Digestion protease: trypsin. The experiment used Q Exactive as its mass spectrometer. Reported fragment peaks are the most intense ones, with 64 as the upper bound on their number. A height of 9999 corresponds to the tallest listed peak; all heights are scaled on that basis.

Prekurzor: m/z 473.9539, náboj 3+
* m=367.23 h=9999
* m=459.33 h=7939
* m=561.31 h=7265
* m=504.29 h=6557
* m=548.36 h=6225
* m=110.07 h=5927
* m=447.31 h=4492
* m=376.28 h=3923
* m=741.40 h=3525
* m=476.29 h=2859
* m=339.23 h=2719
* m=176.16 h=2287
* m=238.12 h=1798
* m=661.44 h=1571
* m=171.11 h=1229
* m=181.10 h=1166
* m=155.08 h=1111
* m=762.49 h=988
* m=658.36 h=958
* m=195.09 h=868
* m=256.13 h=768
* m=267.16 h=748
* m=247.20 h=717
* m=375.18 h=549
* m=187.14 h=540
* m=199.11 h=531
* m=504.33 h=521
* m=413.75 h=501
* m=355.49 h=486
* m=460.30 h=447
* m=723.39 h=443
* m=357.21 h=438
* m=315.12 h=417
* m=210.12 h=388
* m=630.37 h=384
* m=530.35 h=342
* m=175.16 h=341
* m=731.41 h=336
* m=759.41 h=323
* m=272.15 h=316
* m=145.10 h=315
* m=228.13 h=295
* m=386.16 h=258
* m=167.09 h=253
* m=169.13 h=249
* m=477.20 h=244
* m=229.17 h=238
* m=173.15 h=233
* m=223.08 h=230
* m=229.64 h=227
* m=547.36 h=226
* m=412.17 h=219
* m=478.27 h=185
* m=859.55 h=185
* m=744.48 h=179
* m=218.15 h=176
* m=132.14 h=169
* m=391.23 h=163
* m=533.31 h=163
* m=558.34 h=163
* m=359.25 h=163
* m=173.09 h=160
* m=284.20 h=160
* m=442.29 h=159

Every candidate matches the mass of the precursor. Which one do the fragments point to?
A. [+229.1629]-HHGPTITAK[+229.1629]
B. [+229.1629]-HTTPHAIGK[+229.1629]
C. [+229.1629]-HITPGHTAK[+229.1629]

Answer: A

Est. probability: 99%
Fragment matches: 367.23 [b(1)], 561.31 [b(3)], 504.29 [b(2)], 548.36 [y(3)], 110.07 [H immonium], 447.31 [y(2)], 376.28 [y(1)], 741.40 [b(5)-H2O], 476.29 [a(2)], 339.23 [a(1)], 238.12 [int(GPT-H2O)], 661.44 [y(4)], 171.11 [int(PT-CO)], 181.10 [int(PT-H2O)], 155.08 [int(GP)], 762.49 [y(5)], 658.36 [b(4)], 195.09 [int(HG)], 256.13 [int(GPT)], 199.11 [int(PT)], 630.37 [a(4)], 530.35 [y(3)-H2O], 731.41 [a(5)], 759.41 [b(5)], 272.15 [b(3)-H2O^2+], 145.10 [int(TA-CO)], 167.09 [int(HG-CO)], 478.27 [b(7)-H2O^2+], 859.55 [y(6)], 744.48 [y(5)-H2O], 533.31 [a(3)], 359.25 [y(1)-NH3], 173.09 [int(TA)]